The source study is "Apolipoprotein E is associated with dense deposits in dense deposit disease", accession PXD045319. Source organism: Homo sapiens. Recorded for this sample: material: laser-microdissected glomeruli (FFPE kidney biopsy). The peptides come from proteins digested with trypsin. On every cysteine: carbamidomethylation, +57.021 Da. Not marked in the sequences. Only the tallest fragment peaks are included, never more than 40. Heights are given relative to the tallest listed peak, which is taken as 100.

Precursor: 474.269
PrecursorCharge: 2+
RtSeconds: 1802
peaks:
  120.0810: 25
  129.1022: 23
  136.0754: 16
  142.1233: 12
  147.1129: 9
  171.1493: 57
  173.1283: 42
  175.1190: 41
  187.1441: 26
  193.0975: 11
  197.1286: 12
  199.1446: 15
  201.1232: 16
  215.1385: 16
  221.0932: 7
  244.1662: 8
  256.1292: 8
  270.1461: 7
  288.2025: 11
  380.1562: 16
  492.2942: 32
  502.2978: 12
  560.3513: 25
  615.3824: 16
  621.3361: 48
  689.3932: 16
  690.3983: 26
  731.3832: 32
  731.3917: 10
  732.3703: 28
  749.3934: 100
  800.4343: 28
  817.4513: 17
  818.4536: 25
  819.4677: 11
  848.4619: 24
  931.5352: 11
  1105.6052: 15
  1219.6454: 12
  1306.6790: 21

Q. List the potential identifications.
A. VVQEGFLR, confident, 99%

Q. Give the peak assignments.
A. 120.0810 = Imm-F; 171.1493 = a2; 175.1190 = y1; 199.1446 = b2; 288.2025 = y2; 492.2942 = y4; 621.3361 = y5; 731.3832 = y6-H2O; 732.3703 = y6-NH3; 749.3934 = y6; 848.4619 = y7